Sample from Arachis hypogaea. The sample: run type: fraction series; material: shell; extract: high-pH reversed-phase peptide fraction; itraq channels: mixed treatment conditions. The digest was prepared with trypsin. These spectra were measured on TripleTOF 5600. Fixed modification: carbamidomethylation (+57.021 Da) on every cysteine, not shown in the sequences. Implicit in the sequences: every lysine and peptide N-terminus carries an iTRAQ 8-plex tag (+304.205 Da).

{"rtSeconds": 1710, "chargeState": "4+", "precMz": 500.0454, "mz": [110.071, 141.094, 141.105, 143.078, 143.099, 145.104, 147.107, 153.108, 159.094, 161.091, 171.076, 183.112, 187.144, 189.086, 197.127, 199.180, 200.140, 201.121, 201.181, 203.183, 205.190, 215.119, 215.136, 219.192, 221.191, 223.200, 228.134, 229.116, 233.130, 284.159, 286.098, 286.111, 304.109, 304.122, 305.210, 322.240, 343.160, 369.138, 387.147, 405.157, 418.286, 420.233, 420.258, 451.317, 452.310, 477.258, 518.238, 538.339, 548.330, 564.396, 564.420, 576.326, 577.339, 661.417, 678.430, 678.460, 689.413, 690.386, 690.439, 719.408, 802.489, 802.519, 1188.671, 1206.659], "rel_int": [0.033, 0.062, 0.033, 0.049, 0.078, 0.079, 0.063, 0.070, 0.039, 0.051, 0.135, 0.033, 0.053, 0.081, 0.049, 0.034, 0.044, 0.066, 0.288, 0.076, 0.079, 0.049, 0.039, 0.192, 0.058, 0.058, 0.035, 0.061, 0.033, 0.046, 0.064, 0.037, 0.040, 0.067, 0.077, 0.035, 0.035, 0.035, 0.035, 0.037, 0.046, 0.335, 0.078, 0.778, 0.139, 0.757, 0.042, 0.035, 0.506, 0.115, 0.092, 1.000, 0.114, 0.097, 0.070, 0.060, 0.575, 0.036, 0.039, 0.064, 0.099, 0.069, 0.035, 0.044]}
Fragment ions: y1 +K 451.32, y2 +I 564.40, y3 +N 678.43, b1 +D 420.23, b2 +G 477.26, b3 +V 576.33, b4 +I 689.41, b5 +L 802.49, b9 1206.66, y3-NH3 661.42, a3 548.33, int TS-CO 161.09, int TS-H2O 171.08, int LT-CO 187.14, int TS 189.09, int LT-H2O 197.13, int LN-CO 200.14, int DL-CO 201.12, int LT 215.14, int LN 228.13, int DL 229.12, int STD 304.11, int DLN 343.16, int TSTD 405.16, whole tag 305.21
Proposed peptide: DGVILTSTDLNIK
Conf.: very strong, 99%
Elemental formula: C74[13C]14H153N21[15N]2O28 | Mass error: -7.0 ppm | Intensity explained: 67% | Protein: Uncharacterized protein (Ahy_A05g023619, A0A445D4A2) | Residues: 92-104 | Taxon: Arachis hypogaea | Residues whose order the peaks leave open: T6-D9